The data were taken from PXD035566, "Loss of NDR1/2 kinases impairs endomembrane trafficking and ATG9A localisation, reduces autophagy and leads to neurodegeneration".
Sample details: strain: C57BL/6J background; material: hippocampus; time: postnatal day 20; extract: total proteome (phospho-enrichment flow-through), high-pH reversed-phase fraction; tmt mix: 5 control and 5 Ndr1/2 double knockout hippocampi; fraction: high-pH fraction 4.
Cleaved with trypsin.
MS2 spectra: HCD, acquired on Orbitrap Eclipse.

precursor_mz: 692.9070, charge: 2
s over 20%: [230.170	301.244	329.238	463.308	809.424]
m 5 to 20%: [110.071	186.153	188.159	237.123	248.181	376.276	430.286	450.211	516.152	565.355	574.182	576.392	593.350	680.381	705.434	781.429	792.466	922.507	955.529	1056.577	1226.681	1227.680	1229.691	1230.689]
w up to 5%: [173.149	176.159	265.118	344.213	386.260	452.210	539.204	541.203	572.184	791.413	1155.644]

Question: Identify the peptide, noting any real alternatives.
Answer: [TMT6plex]-VTYSEISK[TMT6plex]
Confidence: 99%

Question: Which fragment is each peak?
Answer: 230.170 [cleaved tag], 301.244 [a(1)+], 329.238 [b(1)+], 809.424 [b(5)+], 463.308 [y(2)+], 430.286 [b(2)+], 376.276 [y(1)+], 1056.577 [y(7)+], 576.392 [y(3)+], 792.466 [y(5)+], 680.381 [b(4)+], 593.350 [b(3)+], 781.429 [a(5)+], 955.529 [y(6)+], 922.507 [b(6)+], 565.355 [a(3)+], 237.123 [internal TY-CO], 705.434 [y(4)+], 344.213 [y(4)-H2O++], 791.413 [b(5)-H2O+], 265.118 [internal TY]

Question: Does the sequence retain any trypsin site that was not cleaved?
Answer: Count: 0.

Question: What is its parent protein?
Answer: 480-kDa ankyrinG (Ank3, W6PPR4), residues 3007 to 3014.